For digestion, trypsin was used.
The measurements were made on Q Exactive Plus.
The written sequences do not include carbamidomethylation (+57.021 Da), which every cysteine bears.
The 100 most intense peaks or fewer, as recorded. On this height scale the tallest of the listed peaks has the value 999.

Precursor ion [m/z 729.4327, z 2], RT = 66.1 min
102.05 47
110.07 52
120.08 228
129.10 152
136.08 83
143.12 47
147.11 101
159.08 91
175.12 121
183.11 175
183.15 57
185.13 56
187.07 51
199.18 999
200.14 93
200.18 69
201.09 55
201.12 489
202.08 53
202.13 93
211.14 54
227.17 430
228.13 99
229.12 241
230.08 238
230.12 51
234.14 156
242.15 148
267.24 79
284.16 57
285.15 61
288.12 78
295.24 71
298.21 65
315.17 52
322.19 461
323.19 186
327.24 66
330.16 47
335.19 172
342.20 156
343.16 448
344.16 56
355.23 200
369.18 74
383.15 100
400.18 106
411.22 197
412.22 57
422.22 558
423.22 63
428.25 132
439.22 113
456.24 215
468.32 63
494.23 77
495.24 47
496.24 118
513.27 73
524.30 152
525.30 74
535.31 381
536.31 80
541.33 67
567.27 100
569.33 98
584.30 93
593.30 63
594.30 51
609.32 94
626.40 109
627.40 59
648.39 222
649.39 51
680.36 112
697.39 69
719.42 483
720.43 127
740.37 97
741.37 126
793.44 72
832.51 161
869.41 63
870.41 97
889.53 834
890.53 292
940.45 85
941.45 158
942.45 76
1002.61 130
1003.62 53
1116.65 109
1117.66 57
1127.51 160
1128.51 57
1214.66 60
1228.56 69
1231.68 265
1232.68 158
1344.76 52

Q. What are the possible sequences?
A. ILDNLGIAIISTSK - confident

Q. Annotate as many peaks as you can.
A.
  129.10 y1-18
  147.11 y1
  183.11 IS-18 internal
  185.13 IA internal
  199.18 a2
  200.14 NL-28 internal
  200.18 a2 13C
  201.12 IS internal
  202.08 DN-28 internal
  202.13 IS internal 13C
  227.17 b2
  228.13 NL internal
  229.12 LD internal
  230.08 DN internal
  230.12 LD internal 13C
  234.14 y2
  242.15 GIA internal
  285.15 NLG internal
  298.21 IAI internal
  335.19 y3
  342.20 b3
  343.16 LDN internal
  344.16 LDN internal 13C
  355.23 LGIA internal
  400.18 DNLG internal
  422.22 y4
  423.22 y4 13C
  428.25 a4
  439.22 b4-17
  456.24 b4
  535.31 y5
  536.31 y5 13C
  541.33 a5
  569.33 b5
  609.32 b6-17
  648.39 y6
  649.39 y6 13C
  719.42 y7
  720.43 y7 13C
  793.44 b8-17
  832.51 y8
  889.53 y9
  890.53 y9 13C
  1002.61 y10
  1003.62 y10 13C
  1116.65 y11
  1117.66 y11 13C
  1214.66 y12-17
  1231.68 y12
  1232.68 y12 13C
  1344.76 y13